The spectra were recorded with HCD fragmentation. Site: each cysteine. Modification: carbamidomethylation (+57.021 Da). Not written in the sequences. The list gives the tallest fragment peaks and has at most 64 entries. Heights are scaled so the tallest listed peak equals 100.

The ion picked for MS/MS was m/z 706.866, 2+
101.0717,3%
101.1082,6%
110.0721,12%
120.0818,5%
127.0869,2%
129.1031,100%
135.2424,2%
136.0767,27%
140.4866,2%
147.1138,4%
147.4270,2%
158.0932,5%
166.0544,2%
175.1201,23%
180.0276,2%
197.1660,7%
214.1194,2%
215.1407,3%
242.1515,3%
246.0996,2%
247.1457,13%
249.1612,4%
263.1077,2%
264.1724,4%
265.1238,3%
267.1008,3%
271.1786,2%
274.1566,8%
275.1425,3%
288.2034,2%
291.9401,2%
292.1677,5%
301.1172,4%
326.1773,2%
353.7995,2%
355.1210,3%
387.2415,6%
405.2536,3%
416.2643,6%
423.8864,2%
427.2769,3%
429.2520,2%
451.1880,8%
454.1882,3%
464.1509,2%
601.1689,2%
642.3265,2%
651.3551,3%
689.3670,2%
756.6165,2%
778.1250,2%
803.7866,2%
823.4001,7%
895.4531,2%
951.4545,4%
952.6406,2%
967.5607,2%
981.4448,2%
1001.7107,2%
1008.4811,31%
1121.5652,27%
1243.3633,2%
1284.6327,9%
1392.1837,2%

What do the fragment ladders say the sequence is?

The precursor sits at m/z 706.866 with charge 2+, so the neutral mass is 1411.717 Da.

y ladder as read from the C-terminus, with water plus a proton (19.018) as the base:
y1 175.1201: +156.1023 = R
y2 288.2034: +113.0833 = L/I
y3 416.2643: +128.0609 = Q
y(n) 823.4001: +407.1358 = a gap of unknown composition
y(n) 951.4545: +128.0544 = Q
y(n) 1008.4811: +57.0266 = G
y(n) 1121.5652: +113.0841 = L/I
y(n) 1284.6327: +163.0675 = Y
Going from the last y ion to the whole peptide (MH+): 128.09 = K

b ladder, read from the N-terminal end, beginning with a proton (1.007):
b2 292.1677: +291.1604 = a gap, perhaps K + Y
b3 405.2536: +113.0859 = L/I

Putting the steps together: KYLGQ{407.1358}QLR. This is not a full sequence. L stands for leucine or isoleucine, which have the same mass.

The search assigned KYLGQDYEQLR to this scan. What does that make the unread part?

407.1358 Da is DYE, whose residues add up to 407.133.
Peptide mass: 1411.710 Da (calculated).

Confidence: 99%
Interpreted peaks: imm(Q) 101.0717 | a(1) 101.1082 | imm(Y) 136.0767 | y(1)-17 158.0932 | y(1) 175.1201 | int(QL) 242.1515 | a(2) 264.1724 | y(2)-17 271.1786 | b(2)-18 274.1566 | b(2)-17 275.1425 | y(2) 288.2034 | b(2) 292.1677 | int(GQD) 301.1172 | b(3)-18 387.2415 | b(3) 405.2536 | y(3) 416.2643 | y(6) 823.4001 | y(7) 951.4545 | y(8) 1008.4811 | y(9) 1121.5652 | y(10) 1284.6327